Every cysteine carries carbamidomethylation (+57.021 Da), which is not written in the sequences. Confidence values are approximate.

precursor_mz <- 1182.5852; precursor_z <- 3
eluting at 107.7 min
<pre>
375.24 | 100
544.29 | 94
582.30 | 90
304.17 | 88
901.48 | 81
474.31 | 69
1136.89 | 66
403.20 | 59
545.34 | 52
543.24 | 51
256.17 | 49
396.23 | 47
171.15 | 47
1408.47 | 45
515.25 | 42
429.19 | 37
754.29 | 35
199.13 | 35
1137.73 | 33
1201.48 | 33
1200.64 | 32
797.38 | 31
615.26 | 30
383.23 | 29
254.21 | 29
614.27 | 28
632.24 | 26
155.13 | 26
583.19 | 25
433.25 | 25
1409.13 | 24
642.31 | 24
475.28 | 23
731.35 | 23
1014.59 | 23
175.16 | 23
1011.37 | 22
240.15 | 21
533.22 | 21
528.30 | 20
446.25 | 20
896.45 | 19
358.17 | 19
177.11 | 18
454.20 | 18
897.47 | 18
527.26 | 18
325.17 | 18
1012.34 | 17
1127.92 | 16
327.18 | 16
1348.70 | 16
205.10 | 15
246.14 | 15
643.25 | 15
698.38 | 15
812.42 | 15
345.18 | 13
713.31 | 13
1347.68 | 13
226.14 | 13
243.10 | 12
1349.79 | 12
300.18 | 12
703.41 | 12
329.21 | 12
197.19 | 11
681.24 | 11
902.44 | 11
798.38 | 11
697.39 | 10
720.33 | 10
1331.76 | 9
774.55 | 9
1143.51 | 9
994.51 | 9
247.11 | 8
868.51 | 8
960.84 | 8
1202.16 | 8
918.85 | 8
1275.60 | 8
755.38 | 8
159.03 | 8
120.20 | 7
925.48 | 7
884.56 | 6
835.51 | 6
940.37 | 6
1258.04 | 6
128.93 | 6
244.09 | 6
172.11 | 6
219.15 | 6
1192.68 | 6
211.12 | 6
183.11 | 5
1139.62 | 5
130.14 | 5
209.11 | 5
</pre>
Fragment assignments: 120.20 F immonium, 171.15 a2, 175.16 y1, 199.13 b2, 246.14 y2, 256.17 b3, 375.24 a4, 383.23 y3, 403.20 b4, 454.20 y4, 474.31 a5, 582.30 y6, 583.19 y6+i, 642.31 b7-18, 697.39 y7, 703.41 a8, 713.31 b8-18, 731.35 b8, 754.29 y8, 755.38 y8+i, 901.48 y9, 902.44 y9+i, 1014.59 y10 or b11-18, 1143.51 y11, 1192.68 b26-18^2, 1200.64 y12, 1201.48 b26^2, 1347.68 y13
Potential peptides:
  VVGFVASAPGFGGQPGVVNGASELFGEIFGDAGAHAR picked at isotope +1 | 0.90
Calculated mass: 3543.7535 Da; Backbone bonds with an ion: 15 of 36; Neutral mass: 3544.734 Da (M+1 peak)

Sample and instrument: Taxonomy: Mycolicibacterium smegmatis. Conditions of this sample: material: whole cells; medium: Middlebrook 7H9; time: mid-exponential phase (OD600 0.8); genotype: nagA deletion mutant. Digestion enzyme: trypsin. Mass spectrometer used: Orbitrap Fusion. Fragment masses are of low resolution, good to about 0.5 m/z.